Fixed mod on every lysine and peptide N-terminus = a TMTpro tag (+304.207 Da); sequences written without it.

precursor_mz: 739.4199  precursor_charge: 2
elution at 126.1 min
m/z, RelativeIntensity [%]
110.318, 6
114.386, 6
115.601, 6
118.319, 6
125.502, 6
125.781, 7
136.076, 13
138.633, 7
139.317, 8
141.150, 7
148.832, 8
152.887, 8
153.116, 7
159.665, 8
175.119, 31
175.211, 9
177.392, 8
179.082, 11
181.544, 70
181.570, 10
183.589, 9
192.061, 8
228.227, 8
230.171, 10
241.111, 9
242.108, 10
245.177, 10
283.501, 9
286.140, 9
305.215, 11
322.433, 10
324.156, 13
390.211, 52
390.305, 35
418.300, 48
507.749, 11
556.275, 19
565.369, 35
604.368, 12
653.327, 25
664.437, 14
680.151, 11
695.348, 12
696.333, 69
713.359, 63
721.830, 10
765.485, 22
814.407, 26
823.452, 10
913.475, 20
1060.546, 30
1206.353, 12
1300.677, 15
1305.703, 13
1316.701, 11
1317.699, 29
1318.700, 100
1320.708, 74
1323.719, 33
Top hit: LFVTPPEGSAR
Confidence: secure, 99%
Modifications: only the fixed ones; Share of listed intensity explained: 41%; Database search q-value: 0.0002; Species: Mus musculus; Neutral mass: 1476.825 Da
Annotated peaks: 175.119 y1 | 305.215 intact tag | 324.156 int(PPE) | 390.211 y4 | 390.305 a1 | 418.300 b1 | 565.369 b2 | 664.437 b3 | 695.348 y7-H2O | 696.333 y7-NH3 | 713.359 y7 | 765.485 b4 | 814.407 y8 | 913.475 y9 | 1060.546 y10

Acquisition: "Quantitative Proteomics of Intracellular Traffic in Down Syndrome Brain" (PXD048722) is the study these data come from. Derived from Mus musculus. Proteins were proteolysed with trypsin. MS used: Orbitrap Fusion.